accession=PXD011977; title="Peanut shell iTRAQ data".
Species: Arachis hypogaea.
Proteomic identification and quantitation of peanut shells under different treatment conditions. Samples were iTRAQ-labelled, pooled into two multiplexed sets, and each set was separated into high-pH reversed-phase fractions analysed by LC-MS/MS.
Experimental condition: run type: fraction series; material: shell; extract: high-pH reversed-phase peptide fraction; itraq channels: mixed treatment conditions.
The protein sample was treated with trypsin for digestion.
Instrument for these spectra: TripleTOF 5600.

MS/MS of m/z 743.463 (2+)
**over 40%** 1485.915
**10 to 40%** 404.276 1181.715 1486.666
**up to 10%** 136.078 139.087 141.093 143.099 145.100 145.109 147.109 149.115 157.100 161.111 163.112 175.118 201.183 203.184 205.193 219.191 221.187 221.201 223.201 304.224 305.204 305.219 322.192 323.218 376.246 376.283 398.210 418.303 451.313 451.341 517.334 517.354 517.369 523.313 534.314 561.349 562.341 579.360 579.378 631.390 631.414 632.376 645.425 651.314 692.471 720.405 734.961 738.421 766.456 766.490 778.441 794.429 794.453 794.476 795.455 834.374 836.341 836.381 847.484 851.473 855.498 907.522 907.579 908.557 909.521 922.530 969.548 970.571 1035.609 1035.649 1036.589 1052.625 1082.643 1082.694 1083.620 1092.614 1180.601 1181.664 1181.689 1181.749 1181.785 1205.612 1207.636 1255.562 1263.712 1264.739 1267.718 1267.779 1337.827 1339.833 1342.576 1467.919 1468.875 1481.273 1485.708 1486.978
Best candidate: (itraq8)-VINYLQK(itraq8)
Certainty: almost certain
Modified residues: an iTRAQ 8-plex tag on the N-terminus and an iTRAQ 8-plex tag on K7
Formula: C55[13C]14H116N16[15N]2O17
Calculated monoisotopic mass: 1484.9176 Da
Intensity explained: 40%
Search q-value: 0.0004
Neutral mass: 1484.911 Da
Residues the ladder does not order: none
Fragment annotation: Imm-Y = 136.08 | a1 = 376.28 | b1 = 404.28 | y1 = 451.31 | b2 = 517.37 | y2-NH3 = 562.34 | y2 = 579.38 | b3 = 631.41 | y3 = 692.47 | precursor-NH3²⁺ = 734.96 | b4 = 794.48 | y5 = 969.55 | b6 = 1035.61 | y6 = 1082.64 | precursor = 1485.92